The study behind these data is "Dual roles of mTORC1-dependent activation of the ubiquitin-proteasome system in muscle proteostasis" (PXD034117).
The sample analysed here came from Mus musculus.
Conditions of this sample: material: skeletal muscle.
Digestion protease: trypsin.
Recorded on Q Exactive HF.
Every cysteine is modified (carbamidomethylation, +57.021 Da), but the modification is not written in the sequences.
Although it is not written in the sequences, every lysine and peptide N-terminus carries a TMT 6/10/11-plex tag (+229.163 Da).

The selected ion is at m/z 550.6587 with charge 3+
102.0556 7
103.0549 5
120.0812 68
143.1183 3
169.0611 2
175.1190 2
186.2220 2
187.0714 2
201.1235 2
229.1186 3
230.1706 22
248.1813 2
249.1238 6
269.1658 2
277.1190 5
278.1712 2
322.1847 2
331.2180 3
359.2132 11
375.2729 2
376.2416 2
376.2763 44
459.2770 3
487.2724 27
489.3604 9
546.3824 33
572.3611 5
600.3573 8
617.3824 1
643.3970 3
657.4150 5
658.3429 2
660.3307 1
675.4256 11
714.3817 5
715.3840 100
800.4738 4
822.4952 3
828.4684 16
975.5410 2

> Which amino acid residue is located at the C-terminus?
K (lysine).

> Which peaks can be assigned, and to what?
376.2763 y1 +K | 489.3604 y2 +I | 546.3824 y3 +G | 675.4256 y4 +E | 822.4952 y5 +F | 359.2132 b1 +E | 487.2724 b2 +Q | 600.3573 b3 +I | 715.3840 b4 +D | 828.4684 b5 +I | 975.5410 b6 +F | 657.4150 y4-H2O | 331.2180 a1 | 459.2770 a2 | 572.3611 a3 | 800.4738 a5 | 169.0611 internal EG-H2O | 187.0714 internal EG | 201.1235 internal ID-CO | 229.1186 internal ID | 249.1238 internal FE-CO | 277.1190 internal FE | 102.0556 immonium E | 120.0812 immonium F | 230.1706 tag ion

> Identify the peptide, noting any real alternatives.
#1 EQIDIFEGIK (0.99)

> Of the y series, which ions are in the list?
y1, y2, y3, y4 and y5.

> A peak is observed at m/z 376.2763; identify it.
The peak at m/z 376.2763 is y1: the last residue (K), charge 1+.

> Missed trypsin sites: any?
None.